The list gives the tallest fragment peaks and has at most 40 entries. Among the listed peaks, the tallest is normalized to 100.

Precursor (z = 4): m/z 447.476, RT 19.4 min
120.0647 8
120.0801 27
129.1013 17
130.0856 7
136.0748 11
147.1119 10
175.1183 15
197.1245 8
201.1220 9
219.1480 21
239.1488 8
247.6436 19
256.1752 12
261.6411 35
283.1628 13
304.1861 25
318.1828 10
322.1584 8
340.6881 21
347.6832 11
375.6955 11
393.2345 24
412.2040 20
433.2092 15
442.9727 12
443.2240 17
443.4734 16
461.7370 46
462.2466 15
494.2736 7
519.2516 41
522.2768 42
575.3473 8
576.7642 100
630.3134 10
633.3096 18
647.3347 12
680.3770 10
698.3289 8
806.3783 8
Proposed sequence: VRHEIDDVEEAYRR (confident)
Bonds covered: 11 of 13
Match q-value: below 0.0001
Source protein: Rad60/SUMO-like domain-containing protein (CELE_T04A8.8, Q22144)
Residues: 78-91
Assignments:
- 120.0801: b2-NH3^2+
- 136.0748: Imm-Y
- 175.1183: y1
- 239.1488: b2-NH3
- 247.6436: y3^2+
- 256.1752: b2
- 261.6411: b4^2+
- 283.1628: y4^2+
- 318.1828: b5^2+
- 347.6832: y5^2+
- 375.6955: b6^2+
- 393.2345: b3
- 412.2040: y6^2+
- 433.2092: b7^2+
- 442.9727: parent-H2O^4+
- 443.2240: parent-H2O^4+ isotope
- 443.4734: parent-H2O^4+ 2nd isotope
- 461.7370: y7^2+
- 519.2516: y8^2+
- 522.2768: b4
- 576.7642: y9^2+
- 633.3096: y10^2+
- 806.3783: y6-NH3

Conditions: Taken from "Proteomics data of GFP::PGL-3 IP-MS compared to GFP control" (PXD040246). The sample was sourced from Caenorhabditis elegans. Experimental condition: material: embryos; treatment: heat stress (26 °C); extract: GFP-Trap immunoprecipitation. Proteolytic enzyme: trypsin. Instrument: Orbitrap Exploris 480 (fragmentation by HCD).